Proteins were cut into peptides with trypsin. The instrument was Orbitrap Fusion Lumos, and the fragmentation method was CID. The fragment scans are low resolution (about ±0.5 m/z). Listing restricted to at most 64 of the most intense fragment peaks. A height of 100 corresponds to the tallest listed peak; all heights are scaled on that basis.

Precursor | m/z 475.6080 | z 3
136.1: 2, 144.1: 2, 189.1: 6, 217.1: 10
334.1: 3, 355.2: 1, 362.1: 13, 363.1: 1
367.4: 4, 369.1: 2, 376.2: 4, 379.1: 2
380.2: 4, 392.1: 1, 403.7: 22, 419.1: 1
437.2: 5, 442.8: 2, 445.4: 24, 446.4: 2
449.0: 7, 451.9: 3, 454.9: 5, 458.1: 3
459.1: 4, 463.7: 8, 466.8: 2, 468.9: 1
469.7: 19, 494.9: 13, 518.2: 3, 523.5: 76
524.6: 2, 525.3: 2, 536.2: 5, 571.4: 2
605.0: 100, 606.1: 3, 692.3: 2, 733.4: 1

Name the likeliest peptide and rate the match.
  DTYGVRPLFK(tmt) [0.99]

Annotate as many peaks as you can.
189.1 → a2
217.1 → b2
362.1 → b3-H2O
363.1 → b3-H2O isotope
367.4 → y4 2+
376.2 → y1
380.2 → b3
403.7 → y8 3+
437.2 → b4
445.4 → y5 2+
451.9 → b8 2+
469.7 → parent-H2O 3+
494.9 → y6 2+
518.2 → b5-H2O
523.5 → y7 2+ or y2
525.3 → b9 2+
536.2 → b5
605.0 → y8 2+
692.3 → b6

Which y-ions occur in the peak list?
y1, y4, y5, y6 and y8.

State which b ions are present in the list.
b2, b3, b4, b5, b6, b8 and b9.